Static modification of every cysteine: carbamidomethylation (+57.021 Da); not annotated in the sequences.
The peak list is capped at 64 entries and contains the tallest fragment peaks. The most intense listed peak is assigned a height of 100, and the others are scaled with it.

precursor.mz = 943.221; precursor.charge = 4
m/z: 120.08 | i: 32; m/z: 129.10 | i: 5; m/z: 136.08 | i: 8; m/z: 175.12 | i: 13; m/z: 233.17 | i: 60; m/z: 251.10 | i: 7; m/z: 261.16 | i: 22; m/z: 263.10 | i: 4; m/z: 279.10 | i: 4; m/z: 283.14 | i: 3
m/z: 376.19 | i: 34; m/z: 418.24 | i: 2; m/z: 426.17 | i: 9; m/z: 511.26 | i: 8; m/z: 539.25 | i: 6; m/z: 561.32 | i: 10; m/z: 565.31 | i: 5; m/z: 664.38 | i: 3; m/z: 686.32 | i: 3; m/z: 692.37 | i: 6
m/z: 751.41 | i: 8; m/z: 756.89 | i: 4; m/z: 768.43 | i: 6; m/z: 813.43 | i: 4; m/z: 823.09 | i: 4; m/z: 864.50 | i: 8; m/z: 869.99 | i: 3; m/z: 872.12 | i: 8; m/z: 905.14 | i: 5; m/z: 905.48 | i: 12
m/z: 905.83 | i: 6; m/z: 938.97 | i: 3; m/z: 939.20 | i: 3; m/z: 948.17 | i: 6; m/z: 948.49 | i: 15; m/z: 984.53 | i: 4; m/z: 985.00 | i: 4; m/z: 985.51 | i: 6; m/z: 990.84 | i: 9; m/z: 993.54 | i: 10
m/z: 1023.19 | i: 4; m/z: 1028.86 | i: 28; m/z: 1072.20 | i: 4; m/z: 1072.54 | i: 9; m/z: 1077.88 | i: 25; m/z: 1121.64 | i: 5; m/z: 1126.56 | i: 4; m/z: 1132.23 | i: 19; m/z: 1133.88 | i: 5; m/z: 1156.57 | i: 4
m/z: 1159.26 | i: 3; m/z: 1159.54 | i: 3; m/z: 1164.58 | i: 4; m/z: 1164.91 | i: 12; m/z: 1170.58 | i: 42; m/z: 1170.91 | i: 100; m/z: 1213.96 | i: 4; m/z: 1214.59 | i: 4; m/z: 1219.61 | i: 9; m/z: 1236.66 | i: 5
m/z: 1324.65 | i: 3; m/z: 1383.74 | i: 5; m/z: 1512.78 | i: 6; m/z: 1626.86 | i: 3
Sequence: LFDYFNQEVFRDNNGTALLEFDKELSVFKDR (0.99)
Modified residues: none; Chemical formula: C172H253N43O53; Bonds covered: 22 of 30; Protein: Inositol polyphosphate-5-phosphatase A (INPP5A, Q14642); Residues: 285-315; Taxon: Homo sapiens; Precursor neutral mass: 3768.855 Da; Stretches of unproven order: Q7-E8, R11-N14, G15-L18, K29-D30
Assignments:
120.08: F immonium
136.08: Y immonium
175.12: y(1)+
233.17: a(2)+
251.10: internal DY-CO
261.16: b(2)+
263.10: internal FD
279.10: internal DY
376.19: b(3)+
418.24: y(3)+
426.17: internal FDY
511.26: a(4)+
539.25: b(4)+
561.32: y(9)++
565.31: y(4)+
664.38: y(5)+
686.32: b(5)+
692.37: y(11)++
751.41: y(6)+
756.89: y(12)++
813.43: y(13)++
823.09: y(21)+++
864.50: y(7)+
872.12: y(22)+++
905.14: y(23)+++
905.48: y(23)+++ isotope
938.97: prec-NH3++++
984.53: y(17)++
990.84: y(25)+++
993.54: y(8)+
1028.86: y(26)+++
1077.88: y(27)+++
1121.64: y(9)+
1132.23: y(28)+++
1170.58: y(29)+++
1170.91: y(29)+++ isotope
1219.61: y(30)+++
1236.66: y(10)+
1383.74: y(11)+
1512.78: y(12)+

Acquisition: The biological source of the sample is Homo sapiens. The protease here was trypsin. Fragmentation method: HCD.